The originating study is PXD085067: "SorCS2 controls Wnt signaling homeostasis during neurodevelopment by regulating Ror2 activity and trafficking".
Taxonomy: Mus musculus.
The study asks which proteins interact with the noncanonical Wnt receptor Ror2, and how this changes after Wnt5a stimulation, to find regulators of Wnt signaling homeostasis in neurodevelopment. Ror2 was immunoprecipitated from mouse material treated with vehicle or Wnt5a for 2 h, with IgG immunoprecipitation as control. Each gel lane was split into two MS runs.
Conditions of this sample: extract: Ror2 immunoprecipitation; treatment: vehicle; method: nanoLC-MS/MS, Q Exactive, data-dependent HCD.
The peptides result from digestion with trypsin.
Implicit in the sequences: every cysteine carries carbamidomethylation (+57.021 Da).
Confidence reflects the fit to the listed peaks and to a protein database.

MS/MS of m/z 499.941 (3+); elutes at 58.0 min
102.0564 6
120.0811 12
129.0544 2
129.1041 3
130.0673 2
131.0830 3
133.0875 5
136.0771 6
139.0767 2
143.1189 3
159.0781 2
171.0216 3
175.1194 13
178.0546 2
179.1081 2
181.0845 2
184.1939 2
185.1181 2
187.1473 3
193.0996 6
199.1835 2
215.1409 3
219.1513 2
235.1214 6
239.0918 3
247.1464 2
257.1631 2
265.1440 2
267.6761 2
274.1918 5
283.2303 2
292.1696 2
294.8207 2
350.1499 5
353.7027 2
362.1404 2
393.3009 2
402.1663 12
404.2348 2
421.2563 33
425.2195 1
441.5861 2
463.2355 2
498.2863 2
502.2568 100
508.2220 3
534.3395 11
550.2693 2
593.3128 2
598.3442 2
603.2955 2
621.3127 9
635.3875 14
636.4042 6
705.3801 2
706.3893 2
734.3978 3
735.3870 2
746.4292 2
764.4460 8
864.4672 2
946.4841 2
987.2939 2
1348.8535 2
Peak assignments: 175.1194 = y1 | 274.1918 = y2 | 421.2563 = y3 | 534.3395 = y4 | 267.6761 = y4++ | 635.3875 = y5 | 764.4460 = y6 | 159.0781 = b2 | 508.2220 = b5 | 621.3127 = b6 | 734.3978 = b7 | 257.1631 = y2-NH3 | 404.2348 = y3-NH3 | 746.4292 = y6-H2O | 705.3801 = y12-NH3++ | 603.2955 = b6-H2O | 946.4841 = b9-H2O | 131.0830 = a2 | 593.3128 = a6 | 350.1499 = PHD internal | 463.2355 = PHDI internal | 102.0564 = immonium E | 120.0811 = immonium F
Sequence: ASPHDILETIFVR
Conf.: 99%
Chemical formula: C68H108N18O20 | Monoisotopic mass: 1496.7987 Da | Share of listed intensity explained: 40% | Bond coverage: 9 of 12 | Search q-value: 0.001 | Taxon: Mus musculus | Precursor neutral mass: 1496.801 Da | Residues the ladder does not order: A1-S2, P3-D5